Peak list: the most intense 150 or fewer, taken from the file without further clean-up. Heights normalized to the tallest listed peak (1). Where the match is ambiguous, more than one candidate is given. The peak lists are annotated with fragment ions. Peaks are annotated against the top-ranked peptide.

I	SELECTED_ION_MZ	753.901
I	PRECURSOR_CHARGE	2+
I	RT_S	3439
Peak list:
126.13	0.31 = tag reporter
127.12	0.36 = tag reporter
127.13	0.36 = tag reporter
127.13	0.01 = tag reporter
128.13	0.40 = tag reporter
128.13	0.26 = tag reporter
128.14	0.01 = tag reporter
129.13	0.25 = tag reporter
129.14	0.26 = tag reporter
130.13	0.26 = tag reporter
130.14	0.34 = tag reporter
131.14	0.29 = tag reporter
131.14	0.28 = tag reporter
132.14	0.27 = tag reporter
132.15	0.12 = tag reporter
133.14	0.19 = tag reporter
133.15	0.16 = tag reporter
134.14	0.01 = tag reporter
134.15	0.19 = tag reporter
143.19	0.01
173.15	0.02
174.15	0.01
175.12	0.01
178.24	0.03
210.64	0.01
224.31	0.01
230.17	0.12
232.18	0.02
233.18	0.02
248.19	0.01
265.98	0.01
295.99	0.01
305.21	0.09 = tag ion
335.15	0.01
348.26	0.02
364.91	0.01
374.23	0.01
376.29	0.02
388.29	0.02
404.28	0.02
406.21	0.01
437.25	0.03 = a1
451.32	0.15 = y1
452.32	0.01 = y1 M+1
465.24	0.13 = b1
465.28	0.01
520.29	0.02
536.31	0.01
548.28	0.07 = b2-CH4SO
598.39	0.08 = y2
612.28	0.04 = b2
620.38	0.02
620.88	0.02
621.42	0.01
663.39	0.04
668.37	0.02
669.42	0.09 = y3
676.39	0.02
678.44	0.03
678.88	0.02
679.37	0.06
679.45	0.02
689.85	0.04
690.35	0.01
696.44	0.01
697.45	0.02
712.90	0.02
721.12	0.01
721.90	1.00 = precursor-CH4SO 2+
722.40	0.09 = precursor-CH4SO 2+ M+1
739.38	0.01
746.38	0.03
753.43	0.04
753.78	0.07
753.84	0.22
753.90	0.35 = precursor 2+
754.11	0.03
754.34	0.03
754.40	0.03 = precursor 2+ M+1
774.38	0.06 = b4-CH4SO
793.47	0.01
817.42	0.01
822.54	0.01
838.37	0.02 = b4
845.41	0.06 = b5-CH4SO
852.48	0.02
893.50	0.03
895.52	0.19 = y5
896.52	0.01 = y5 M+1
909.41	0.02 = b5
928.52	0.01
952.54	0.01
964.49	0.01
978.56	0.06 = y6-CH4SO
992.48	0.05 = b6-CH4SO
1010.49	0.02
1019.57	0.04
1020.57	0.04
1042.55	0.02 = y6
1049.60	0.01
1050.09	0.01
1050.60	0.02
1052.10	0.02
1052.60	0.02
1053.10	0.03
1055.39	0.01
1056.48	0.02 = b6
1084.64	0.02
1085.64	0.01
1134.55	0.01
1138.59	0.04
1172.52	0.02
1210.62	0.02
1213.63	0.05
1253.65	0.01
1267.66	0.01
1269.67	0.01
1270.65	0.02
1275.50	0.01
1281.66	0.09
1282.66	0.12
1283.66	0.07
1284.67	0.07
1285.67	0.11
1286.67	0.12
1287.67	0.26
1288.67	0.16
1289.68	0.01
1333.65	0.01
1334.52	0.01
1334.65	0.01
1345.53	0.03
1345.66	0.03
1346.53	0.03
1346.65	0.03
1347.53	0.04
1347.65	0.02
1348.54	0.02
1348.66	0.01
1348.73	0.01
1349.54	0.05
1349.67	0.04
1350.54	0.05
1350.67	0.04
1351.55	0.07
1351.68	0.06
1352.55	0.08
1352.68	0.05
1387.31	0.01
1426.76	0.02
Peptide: (+304.21)-C(+57.02)M(+15.99)PEAFK(+304.21)
ID confidence: confident
PTMs: a TMTpro tag on the N-terminus, carbamidomethylation on C1, oxidation on M2 and a TMTpro tag on K7
Chemical formula: C54[13C]14H109N11[15N]4O18S2
From protein: Ubiquitin carboxyl-terminal hydrolase 24 (USP24, Q9UPU5)
Protein positions: 179-185
Organism: Homo sapiens
Precursor neutral mass: 1505.787 Da

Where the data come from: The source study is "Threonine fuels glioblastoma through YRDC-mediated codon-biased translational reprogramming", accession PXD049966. The sample analysed here came from Homo sapiens. Sample details: strain: GSC456; material: glioblastoma stem cells; health: glioblastoma; fraction: 04. The protein sample was treated with trypsin for digestion. Note that the data were acquired on Orbitrap Fusion Lumos with HCD fragmentation.